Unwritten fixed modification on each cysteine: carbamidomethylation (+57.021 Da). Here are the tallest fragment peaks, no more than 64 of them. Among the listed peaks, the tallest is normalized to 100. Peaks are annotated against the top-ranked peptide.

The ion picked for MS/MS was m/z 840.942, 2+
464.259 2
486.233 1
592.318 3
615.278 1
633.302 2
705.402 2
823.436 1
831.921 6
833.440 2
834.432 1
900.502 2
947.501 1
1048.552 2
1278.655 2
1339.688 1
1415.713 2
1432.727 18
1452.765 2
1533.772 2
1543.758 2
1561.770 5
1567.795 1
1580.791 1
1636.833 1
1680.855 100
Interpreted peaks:
m/z 900.502: y8
m/z 1339.688: y12
m/z 1452.765: y13 +L
m/z 1567.795: y14 +D
Rank 1: IDLNSTHGTFLGHIR - 90%
Modifications: none; Molecular formula: C74H117N23O22; Share of listed intensity explained: 4%; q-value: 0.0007; Stretches of unproven order: N4-H7, G8-R15

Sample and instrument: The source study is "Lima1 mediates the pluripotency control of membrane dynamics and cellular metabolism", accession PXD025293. Sample source (organism): Mus musculus. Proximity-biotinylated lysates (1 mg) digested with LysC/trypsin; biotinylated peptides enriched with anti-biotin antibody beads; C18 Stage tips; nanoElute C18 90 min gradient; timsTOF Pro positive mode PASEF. Recorded for this sample: treatment: proximity-dependent biotinylation of Lima1 interactors; extract: anti-biotin antibody enrichment of biotinylated peptides. The peptides result from digestion with trypsin. The measurements were made on timsTOF Pro. Fragment m/z values are singly charged equivalents where a charge could be assigned, and as recorded otherwise.